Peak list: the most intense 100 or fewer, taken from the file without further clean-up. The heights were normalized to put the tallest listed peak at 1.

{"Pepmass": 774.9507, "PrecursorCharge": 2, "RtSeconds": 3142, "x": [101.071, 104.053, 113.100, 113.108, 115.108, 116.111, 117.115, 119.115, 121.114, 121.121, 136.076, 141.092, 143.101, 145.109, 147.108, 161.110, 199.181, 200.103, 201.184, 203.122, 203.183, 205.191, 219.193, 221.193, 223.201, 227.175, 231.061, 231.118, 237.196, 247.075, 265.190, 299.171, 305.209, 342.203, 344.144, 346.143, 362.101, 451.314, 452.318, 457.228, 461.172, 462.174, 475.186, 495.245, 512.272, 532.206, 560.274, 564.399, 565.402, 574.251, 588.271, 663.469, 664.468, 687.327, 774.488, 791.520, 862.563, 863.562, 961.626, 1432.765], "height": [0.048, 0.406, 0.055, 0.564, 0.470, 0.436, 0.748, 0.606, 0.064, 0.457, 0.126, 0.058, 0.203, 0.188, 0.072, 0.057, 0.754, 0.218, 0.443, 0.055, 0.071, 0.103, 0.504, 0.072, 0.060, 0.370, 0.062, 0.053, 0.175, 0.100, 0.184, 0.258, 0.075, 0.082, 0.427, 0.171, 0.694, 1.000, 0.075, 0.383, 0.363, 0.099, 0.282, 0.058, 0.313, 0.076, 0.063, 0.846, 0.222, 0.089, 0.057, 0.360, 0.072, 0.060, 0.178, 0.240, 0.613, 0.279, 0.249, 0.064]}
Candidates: {"LIDDMVAQVLK[iTRAQ8plex]": "99%"}
Formula: C62[13C]7H121N16[15N]O20S; Monoisotopic mass: 1547.8900 Da; Precursor mass error: -2.0 ppm; Intensity explained: 79%; Bond coverage: 9 of 10; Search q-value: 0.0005; Precursor neutral mass: 1547.887 Da
Interpreted peaks: 101.071 = Imm-Q | 104.053 = Imm-M | 113.108 = tag reporter | 115.108 = tag reporter | 116.111 = tag reporter | 117.115 = tag reporter | 119.115 = tag reporter | 121.114 = tag reporter | 121.121 = tag reporter | 199.181 = a2 | 200.103 = int. AQ | 227.175 = b2 | 231.061 = int. DD | 247.075 = int. DM | 299.171 = int. VAQ | 305.209 = whole tag | 342.203 = b3 | 344.144 = int. IDD | 346.143 = int. DMV | 362.101 = int. DDM | 451.314 = y1 | 452.318 = y1 isotope | 457.228 = b4 | 461.172 = int. DDMV | 462.174 = int. DDMV isotope | 475.186 = int. IDDM | 560.274 = a5 | 564.399 = y2 | 565.402 = y2 isotope | 588.271 = b5 | 663.469 = y3 | 664.468 = y3 isotope | 687.327 = b6 | 791.520 = y4 | 862.563 = y5 | 863.562 = y5 isotope | 961.626 = y6

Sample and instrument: The proteins had been digested by trypsin. Run on Q Exactive.